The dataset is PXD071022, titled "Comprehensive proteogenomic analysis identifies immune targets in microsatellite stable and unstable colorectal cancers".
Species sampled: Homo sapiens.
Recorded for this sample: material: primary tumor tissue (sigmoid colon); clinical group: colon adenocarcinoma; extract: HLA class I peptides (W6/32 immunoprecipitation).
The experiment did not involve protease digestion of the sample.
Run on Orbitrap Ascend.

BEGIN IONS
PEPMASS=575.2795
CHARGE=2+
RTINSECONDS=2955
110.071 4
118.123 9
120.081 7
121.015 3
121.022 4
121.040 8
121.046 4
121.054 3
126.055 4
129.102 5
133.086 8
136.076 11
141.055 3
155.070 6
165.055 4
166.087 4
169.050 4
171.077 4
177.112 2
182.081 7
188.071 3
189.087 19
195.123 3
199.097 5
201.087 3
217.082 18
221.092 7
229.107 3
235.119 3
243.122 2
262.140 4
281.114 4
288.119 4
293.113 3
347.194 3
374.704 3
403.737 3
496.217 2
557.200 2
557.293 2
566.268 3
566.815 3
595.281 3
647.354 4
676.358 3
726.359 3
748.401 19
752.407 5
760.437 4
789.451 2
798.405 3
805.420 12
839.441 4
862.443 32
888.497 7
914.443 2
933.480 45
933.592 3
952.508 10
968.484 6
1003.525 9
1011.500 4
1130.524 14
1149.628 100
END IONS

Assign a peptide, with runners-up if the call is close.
{"SEAGGPARLEY": "99%"}

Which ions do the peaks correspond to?
136.076 is imm Y | 182.081 is y1 | 189.087 is a2 | 217.082 is b2 | 288.119 is b3 | 293.113 is y2-18 | 374.704 is y6^2 | 726.359 is b8 | 748.401 is y6 | 805.420 is y7 | 839.441 is b9 | 862.443 is y8 | 933.480 is y9 | 968.484 is b10

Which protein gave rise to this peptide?
Insulin receptor substrate 1 (IRS1, P35568), residues 36 to 46.

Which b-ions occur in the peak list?
b2, b3, b8, b9 and b10.